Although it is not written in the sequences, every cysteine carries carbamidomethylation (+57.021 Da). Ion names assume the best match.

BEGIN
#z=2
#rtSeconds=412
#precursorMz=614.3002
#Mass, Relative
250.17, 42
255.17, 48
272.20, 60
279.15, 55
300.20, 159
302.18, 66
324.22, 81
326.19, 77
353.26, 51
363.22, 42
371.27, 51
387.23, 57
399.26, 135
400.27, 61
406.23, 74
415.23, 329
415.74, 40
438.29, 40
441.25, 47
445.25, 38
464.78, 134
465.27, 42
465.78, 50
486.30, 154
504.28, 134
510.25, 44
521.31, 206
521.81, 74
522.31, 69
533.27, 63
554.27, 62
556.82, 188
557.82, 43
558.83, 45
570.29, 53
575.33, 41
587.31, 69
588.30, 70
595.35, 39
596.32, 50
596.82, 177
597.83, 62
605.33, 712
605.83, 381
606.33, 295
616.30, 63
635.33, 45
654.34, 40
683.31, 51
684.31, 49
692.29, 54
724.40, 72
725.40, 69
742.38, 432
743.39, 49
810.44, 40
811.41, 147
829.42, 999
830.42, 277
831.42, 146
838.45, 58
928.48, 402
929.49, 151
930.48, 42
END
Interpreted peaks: a3 (272.20), b3 (300.20), a4 (371.27), b4 (399.26), y7 2+ (415.23), y8 2+ (464.78), b5 (486.30), y4 (504.28), y9 2+ (521.31), y10 2+ (556.82), y5-H2O (587.31), y5-NH3 (588.30), a6 (595.35), y6 (742.38), y6 isotope (743.39), a8 (810.44), y7-H2O (811.41), y7 (829.42), y7 isotope (830.42), b8 (838.45), y8 (928.48), y8 isotope (929.49)
Likeliest peptide: DALVSHTNNEK
Estimated confidence: 99%
Close rivals: none
Mass error: -2.7 ppm | Share of listed intensity explained: 54% | Cleavages seen: 7 of 10 | Protein match: Pheromone-regulated membrane protein 5 (PRM5, P40476) | Position in protein: 162-172 | Taxon: Saccharomyces cerevisiae | Order not shown by the fragments: H6-T7, N9-K11

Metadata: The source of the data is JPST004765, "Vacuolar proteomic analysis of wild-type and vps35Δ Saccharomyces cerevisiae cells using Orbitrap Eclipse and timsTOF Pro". Organism of origin: Saccharomyces cerevisiae. Experimental condition: strain: BY4741; material: isolated vacuoles; genotype: vps35 deletion; time: stationary phase. Cleaved with trypsin. Fragments were measured at unit resolution, so match them within 0.5 m/z.